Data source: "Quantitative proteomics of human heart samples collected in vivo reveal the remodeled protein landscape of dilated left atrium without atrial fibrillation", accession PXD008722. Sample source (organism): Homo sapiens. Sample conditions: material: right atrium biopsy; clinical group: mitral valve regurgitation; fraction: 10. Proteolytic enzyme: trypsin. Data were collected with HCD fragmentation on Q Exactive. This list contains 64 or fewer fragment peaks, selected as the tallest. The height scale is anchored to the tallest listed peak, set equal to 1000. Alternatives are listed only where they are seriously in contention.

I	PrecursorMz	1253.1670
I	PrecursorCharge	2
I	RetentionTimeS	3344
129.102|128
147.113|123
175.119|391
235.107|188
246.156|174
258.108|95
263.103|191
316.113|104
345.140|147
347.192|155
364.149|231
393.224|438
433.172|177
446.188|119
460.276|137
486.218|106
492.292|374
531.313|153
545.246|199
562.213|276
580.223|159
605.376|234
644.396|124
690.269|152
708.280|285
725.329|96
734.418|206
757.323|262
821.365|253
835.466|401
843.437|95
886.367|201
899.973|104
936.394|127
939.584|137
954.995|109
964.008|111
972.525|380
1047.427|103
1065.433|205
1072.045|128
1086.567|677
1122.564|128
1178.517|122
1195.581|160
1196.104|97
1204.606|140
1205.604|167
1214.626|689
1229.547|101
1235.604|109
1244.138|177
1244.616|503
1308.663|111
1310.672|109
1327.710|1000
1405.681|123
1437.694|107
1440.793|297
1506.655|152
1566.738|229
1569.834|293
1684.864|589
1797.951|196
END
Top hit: AW(+15.99)RDPDEPVLLEEPVVLALAEK (prob. 70%)
Observed mass: 2504.319 Da
Fragment matches: 129.102 is y1-H2O; 147.113 is y1; 347.192 is y3; 460.276 is y4; 531.313 is y5; 545.246 is b4; 644.396 is y6; 757.323 is b6; 886.367 is b7; 939.584 is y9; 972.525 is y18-NH3^2; 1195.581 is b10; 1308.663 is b11; 1437.694 is b12; 1566.738 is b13